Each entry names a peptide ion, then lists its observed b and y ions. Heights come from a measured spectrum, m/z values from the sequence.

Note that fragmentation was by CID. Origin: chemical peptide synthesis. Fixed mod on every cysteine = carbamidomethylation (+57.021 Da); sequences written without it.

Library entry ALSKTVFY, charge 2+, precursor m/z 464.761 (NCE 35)
(182.081,380) [y1+],
(185.128,250) [b2+],
(272.160,20) [b3+],
(329.150,200) [y2+],
(372.700,20) [y6++],
(374.224,60) [b7++],
(400.255,20) [b4+],
(428.218,20) [y3+],
(429.242,50) [y7++],
(501.303,20) [b5+],
(529.266,10) [y4+],
(600.372,180) [b6+],
(657.361,40) [y5+],
(744.393,1000) [y6+],
(747.440,650) [b7+]

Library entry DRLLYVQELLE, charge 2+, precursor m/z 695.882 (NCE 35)
(261.145,100) [y2+],
(374.229,20) [y3+],
(385.219,10) [b3+],
(498.303,120) [b4+],
(503.271,50) [y4+],
(509.272,120) [b8++],
(565.814,670) [b9++],
(622.356,1000) [b10++],
(631.330,150) [y5+],
(661.367,120) [b5+],
(730.398,80) [y6+],
(760.435,210) [b6+],
(888.494,110) [b7+],
(893.461,80) [y7+],
(1017.536,150) [b8+],
(1119.630,10) [y9+],
(1130.620,410) [b9+],
(1243.704,70) [b10+]

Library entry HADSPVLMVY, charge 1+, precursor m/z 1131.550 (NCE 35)
(411.162,20) [b4+],
(607.283,80) [b6+],
(720.367,160) [b7+],
(721.395,60) [y6+],
(808.427,30) [y7+],
(851.408,410) [b8+],
(950.476,1000) [b9+]

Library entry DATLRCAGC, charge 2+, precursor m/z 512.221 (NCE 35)
(179.048,340) [y1+],
(187.071,170) [b2+],
(236.070,620) [y2+],
(288.119,220) [b3+],
(307.107,80) [y3+],
(359.171,10) [b6++],
(368.665,30) [y6++],
(401.203,90) [b4+],
(419.189,900) [y7++],
(423.200,60) [b8++],
(454.707,170) [y8++],
(467.138,420) [y4+],
(557.304,370) [b5+],
(623.239,720) [y5+],
(717.335,130) [b6+],
(736.323,440) [y6+],
(788.372,1000) [b7+],
(837.371,280) [y7+],
(845.393,630) [b8+]

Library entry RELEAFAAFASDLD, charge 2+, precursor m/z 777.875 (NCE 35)
(247.129,50) [y2+],
(362.156,30) [y3+],
(399.235,30) [b3+],
(409.214,20) [b7++],
(444.732,50) [b8++],
(449.188,100) [y4+],
(518.267,190) [b9++],
(520.225,250) [y5+],
(528.278,130) [b4+],
(553.785,310) [b10++],
(597.301,100) [b11++],
(599.315,180) [b5+],
(654.815,1000) [b12++],
(667.293,560) [y6+],
(711.357,850) [b13++],
(738.330,240) [y7+],
(746.383,400) [b6+],
(809.368,170) [y8+],
(817.420,410) [b7+],
(888.457,930) [b8+],
(956.436,120) [y9+],
(1027.473,80) [y10+],
(1035.526,800) [b9+],
(1106.563,410) [b10+],
(1156.516,20) [y11+],
(1193.595,130) [b11+],
(1308.622,240) [b12+]

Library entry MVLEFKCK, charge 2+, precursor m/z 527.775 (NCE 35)
(231.116,250) [b2+],
(307.143,100) [y2+],
(344.200,80) [b3+],
(412.720,680) [y6++],
(435.238,60) [y3+],
(462.255,200) [y7++],
(473.243,80) [b4+],
(582.307,330) [y4+],
(620.311,40) [b5+],
(711.349,390) [y5+],
(748.406,20) [b6+],
(824.433,1000) [y6+],
(908.437,50) [b7+],
(923.502,90) [y7+]

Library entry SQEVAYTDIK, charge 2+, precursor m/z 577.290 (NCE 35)
(216.098,390) [b2+],
(260.197,100) [y2+],
(345.140,280) [b3+],
(375.224,70) [y3+],
(444.209,300) [b4+],
(476.271,220) [y4+],
(515.246,180) [b5+],
(533.774,20) [y9++],
(639.335,370) [y5+],
(678.309,110) [b6+],
(710.372,720) [y6+],
(779.357,50) [b7+],
(809.440,490) [y7+],
(894.384,90) [b8+],
(938.483,1000) [y8+],
(1007.468,60) [b9+]